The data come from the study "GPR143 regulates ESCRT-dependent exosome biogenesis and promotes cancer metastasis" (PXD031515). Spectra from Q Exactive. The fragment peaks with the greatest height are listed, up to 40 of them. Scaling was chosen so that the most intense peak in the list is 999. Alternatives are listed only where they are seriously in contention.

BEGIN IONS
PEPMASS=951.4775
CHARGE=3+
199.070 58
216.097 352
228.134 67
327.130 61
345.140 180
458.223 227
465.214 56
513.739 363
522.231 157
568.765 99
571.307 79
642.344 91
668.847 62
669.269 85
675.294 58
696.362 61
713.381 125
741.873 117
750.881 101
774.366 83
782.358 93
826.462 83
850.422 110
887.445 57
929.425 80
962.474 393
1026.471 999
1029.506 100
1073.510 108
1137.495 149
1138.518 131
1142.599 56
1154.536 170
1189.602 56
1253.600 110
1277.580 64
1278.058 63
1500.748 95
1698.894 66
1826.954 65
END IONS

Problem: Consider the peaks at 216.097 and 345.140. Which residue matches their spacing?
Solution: Taking the difference yields 129.043, in agreement with glutamate (E), residue mass 129.043.

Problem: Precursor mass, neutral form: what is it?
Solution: 2851.411 Da, i.e. (m/z − 1.00728) × 3.

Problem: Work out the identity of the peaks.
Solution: 465.214: y4+, 522.231: y5+, 669.269: y6+, 782.358: y7+, 929.425: y8+, 1026.471: y9+, 513.739: y9++, 1154.536: y10+, 1253.600: y11+, 216.097: b2+, 345.140: b3+, 458.223: b4+, 571.307: b5+, 642.344: b6+, 713.381: b7+, 826.462: b8+, 1500.748: b14+, 750.881: b14++, 1698.894: b16+, 1826.954: b17+, 962.474: y9-CH4SO+, 1137.495: y10-NH3+, 568.765: y10-H2O++, 1189.602: y22-NH3++, 199.070: b2-NH3+, 327.130: b3-H2O+, 696.362: b7-NH3+, 741.873: b14-H2O++, 228.134: int. VQ, 1138.518: y10-NH3+ 13C

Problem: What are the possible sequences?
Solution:
- NTEILAALKENSSEVVQPFLM[+15.9949]GC[+57.0215]GTK, probability 99%

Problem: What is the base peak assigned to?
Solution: The peak at m/z 1026.471 is y9+: the last 9 residues (PFLMGCGTK), charge 1+.

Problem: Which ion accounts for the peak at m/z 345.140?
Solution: The peak at m/z 345.140 comes from b3+, that is, the first 3 residues (NTE), charge 1+.

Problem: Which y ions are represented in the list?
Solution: y4, y5, y6, y7, y8, y9, y10 and y11.